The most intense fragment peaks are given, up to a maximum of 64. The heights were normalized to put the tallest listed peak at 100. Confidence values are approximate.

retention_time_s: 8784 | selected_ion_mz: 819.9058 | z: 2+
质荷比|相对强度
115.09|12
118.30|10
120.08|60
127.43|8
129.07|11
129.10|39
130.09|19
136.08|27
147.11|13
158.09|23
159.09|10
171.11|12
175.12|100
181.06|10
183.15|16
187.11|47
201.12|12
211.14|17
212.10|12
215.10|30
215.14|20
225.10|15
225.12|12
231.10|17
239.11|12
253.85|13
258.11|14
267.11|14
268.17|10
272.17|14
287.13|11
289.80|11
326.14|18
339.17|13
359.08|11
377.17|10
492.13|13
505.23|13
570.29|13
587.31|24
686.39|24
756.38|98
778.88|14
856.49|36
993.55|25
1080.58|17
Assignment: DVSDAASHAVVPLSDR (99%)
Mods: none | Formula: C68H111N21O26 | Calculated mass: 1637.8009 Da | Precursor mass error: -2.4 ppm | Explained intensity: 37% | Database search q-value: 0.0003 | From protein: Radial spoke protein 10 (CHLRE_16g690450v5, A0A2K3CU78) | Termini: one end was not made by the enzyme | Residues whose order the peaks leave open: D1-V2, S3-A6, A9-V10, P12-L13, S14-D15
Fragment annotation: {"175.12": "y1+", "377.17": "y3+", "587.31": "y5+", "686.39": "y6+", "856.49": "y8+", "993.55": "y9+", "1080.58": "y10+", "215.10": "b2+", "158.09": "y1-NH3+", "570.29": "y5-NH3+", "187.11": "a2+", "258.11": "DAA internal"}

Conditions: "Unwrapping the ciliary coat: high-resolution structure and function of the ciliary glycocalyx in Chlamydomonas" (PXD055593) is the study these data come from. The analysed material came from Chlamydomonas reinhardtii. Experimental condition: strain: M32; genotype: wild type; material: isolated cilia. Digested with trypsin. Mass spectrometer: Q Exactive HF. Fragmentation method: HCD.